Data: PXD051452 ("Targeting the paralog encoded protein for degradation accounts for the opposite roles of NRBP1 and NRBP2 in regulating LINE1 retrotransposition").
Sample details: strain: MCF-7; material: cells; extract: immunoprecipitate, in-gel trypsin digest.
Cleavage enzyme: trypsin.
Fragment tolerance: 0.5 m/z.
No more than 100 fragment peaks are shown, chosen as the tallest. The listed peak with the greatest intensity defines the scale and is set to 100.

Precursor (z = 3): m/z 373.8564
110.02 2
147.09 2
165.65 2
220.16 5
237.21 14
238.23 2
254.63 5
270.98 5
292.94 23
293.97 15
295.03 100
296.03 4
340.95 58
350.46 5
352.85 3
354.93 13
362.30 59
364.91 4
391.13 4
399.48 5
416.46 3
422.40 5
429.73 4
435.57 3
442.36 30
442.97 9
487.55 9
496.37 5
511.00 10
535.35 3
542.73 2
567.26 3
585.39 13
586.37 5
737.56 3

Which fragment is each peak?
[(399.48, "y3"), (585.39, "y5"), (292.94, "y5(2+)"), (442.36, "y9(2+)"), (511.00, "y10(2+)"), (237.21, "b2"), (422.40, "b5"), (535.35, "b6"), (429.73, "b9(2+)"), (487.55, "b10(2+)"), (340.95, "y10(3+) or y6-H2O(2+)"), (110.02, "imm. H"), (586.37, "y5+i")]

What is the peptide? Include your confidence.
VHGGALGEHDK
Confidence: 0.99